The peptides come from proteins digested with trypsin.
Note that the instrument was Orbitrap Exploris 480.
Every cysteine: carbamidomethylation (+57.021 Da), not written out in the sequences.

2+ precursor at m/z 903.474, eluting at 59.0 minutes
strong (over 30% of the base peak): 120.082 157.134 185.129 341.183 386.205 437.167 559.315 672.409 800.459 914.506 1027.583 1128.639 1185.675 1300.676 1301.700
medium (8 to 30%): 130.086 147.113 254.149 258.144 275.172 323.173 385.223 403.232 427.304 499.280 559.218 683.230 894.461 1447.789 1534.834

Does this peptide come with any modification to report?
No, nothing to report.

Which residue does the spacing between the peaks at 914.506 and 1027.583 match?
The gap equals 113.077 and corresponds to leucine or isoleucine (L/I), which has a residue mass of 113.084.

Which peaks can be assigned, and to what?
147.113,y1+
275.172,y2+
403.232,y3+
559.315,y5+
672.409,y6+
800.459,y8+
914.506,y9+
1027.583,y10+
1128.639,y11+
1185.675,y12+
1300.676,y13+
185.129,b2+
130.086,y1-NH3+
258.144,y2-NH3+
385.223,y3-H2O+
386.205,y3-NH3+
254.149,b3-H2O+
341.183,b4-H2O+
157.134,a2+
894.461,precursor-H2O++
437.167,SSFD internal
120.082,imm(F)

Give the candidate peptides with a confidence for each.
AISSFDGTLNGALGVQQK (99%)

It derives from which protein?
Cell wall mannoprotein 1 (AO090023000804, Q2UGK8, Aspergillus oryzae), residues 98 to 115.